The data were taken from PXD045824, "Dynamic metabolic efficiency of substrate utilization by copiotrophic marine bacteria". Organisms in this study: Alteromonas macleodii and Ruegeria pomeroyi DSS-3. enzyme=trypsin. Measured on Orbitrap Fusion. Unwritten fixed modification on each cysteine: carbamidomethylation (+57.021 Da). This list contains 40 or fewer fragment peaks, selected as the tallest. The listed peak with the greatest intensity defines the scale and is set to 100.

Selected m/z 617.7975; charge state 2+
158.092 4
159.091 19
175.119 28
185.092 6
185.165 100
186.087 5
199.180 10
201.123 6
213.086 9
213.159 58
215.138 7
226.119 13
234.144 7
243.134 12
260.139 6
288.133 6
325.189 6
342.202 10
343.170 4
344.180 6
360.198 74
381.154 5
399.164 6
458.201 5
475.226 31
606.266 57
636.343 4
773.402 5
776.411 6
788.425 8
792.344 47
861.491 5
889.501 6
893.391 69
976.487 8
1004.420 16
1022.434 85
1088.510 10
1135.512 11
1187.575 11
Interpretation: VLETWMDGQR
Confidence in the match: 99%
Error: -0.6 ppm
Intensity explained: 83%
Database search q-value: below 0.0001
Protein match: Amidohydrolase domain protein (SPOA0316, Q5LKR5)
Location: 538-547
Stretches of unproven order: G8-Q9
Assigned peaks:
175.119 → y1
360.198 → y3
475.226 → y4
606.266 → y5
792.344 → y6
893.391 → y7
1022.434 → y8
1135.512 → y9
213.159 → b2
342.202 → b3
158.092 → y1-NH3
343.170 → y3-NH3
458.201 → y4-NH3
1004.420 → y8-H2O
185.165 → a2
186.087 → int GQ
215.138 → int LE-CO
243.134 → int LE
260.139 → int TW-CO
288.133 → int TW
344.180 → int LET
159.091 → imm(W)